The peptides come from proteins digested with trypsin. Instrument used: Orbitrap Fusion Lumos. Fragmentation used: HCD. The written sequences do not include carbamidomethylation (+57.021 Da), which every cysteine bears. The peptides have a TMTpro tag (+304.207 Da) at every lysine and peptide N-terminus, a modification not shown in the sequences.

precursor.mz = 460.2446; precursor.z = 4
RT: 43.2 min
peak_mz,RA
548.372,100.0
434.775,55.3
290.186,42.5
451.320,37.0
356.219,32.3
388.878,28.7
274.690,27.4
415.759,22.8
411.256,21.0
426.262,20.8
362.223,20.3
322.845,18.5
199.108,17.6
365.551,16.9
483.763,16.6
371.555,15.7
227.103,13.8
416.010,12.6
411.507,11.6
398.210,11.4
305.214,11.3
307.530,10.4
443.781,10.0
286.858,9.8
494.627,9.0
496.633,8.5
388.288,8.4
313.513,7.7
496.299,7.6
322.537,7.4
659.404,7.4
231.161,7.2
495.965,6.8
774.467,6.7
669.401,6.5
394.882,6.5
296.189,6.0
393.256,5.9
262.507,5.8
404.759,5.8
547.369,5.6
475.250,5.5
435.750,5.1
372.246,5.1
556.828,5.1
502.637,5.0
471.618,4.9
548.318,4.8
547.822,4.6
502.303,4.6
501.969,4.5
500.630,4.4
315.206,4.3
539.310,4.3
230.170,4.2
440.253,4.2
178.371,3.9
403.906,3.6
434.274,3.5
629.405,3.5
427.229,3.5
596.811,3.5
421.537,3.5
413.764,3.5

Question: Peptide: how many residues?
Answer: 9 residues.

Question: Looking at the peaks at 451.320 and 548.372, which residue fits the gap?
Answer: They sit 97.052 apart, and that matches proline (P) (residue mass 97.053).

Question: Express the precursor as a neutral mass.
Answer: It comes to 1836.949 Da, via (m/z − 1.00728) × 4.

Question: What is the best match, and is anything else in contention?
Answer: RVS[Phospho]RT[Phospho]PEPK
ID confidence: 99%

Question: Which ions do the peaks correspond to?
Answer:
b1(2+): 231.161
y2(2+): 274.690
tag ion: 305.214
b3-H3PO4(2+): 315.206
b4-H3PO4(2+): 393.256
p-H3PO4(4+): 435.750
y1: 451.320
b5-H3PO4(2+): 483.763
y2: 548.372
b7-H3PO4(2+): 596.811
b3-H3PO4: 629.405
y3-H2O: 659.404
y4: 774.467

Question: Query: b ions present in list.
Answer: b1.

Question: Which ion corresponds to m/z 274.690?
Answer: The ion at m/z 274.690 is y2(2+), corresponding to the last 2 residues (PK), charge 2+.